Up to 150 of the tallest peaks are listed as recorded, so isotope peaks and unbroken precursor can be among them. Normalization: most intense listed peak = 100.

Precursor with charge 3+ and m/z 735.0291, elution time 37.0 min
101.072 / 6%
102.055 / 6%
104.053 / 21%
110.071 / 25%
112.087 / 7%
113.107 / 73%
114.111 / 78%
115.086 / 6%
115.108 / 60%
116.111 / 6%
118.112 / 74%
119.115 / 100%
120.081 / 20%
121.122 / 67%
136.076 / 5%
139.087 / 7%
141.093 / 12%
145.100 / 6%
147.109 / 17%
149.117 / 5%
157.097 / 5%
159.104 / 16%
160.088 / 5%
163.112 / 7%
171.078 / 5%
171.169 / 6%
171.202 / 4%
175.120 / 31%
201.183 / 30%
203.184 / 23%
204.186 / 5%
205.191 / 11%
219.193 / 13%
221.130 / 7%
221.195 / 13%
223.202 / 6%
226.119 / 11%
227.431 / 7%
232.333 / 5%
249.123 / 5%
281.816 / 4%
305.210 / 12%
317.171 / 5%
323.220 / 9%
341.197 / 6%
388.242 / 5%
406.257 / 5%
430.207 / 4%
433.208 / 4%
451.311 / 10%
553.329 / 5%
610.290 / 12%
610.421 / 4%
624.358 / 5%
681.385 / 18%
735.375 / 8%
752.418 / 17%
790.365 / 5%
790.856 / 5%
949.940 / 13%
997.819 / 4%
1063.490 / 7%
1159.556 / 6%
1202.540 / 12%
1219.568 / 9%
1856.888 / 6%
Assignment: (itraq8)-TFAGAMTPQEEEEFRR
How sure: 0.99
Close rivals: n/a
Monoisotopic mass: 2202.0682 Da
Explained intensity: 62%
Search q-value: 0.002
Peak identities:
  175.120 y1
  433.208 y6++
  1219.568 y9
  610.290 y9++
  790.365 y13++
  406.257 b1
  553.329 b2
  624.358 b3
  681.385 b4
  752.418 b5
  1202.540 y9-NH3
  101.072 Q immonium
  102.055 E immonium
  104.053 M immonium
  112.087 R-NH3 immonium
  305.210 cleaved tag
  113.107 tag reporter
  114.111 tag reporter
  115.108 tag reporter
  116.111 tag reporter
  118.112 tag reporter
  119.115 tag reporter
  121.122 tag reporter

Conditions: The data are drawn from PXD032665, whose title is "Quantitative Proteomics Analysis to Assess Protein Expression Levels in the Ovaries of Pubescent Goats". The sample analysed here came from Capra hircus. Ovarian proteins extracted, trypsin digested, iTRAQ labelled and pooled; Easy-nLC 1200 C18 nano-LC (60 min gradient) coupled to Orbitrap Exploris 480, nano-ESI positive, data-dependent acquisition with HCD. Sample conditions: strain: Anhui white goat; material: ovary; itraq mix: prepubertal and pubertal ovaries. Enzymatic digestion was performed using trypsin.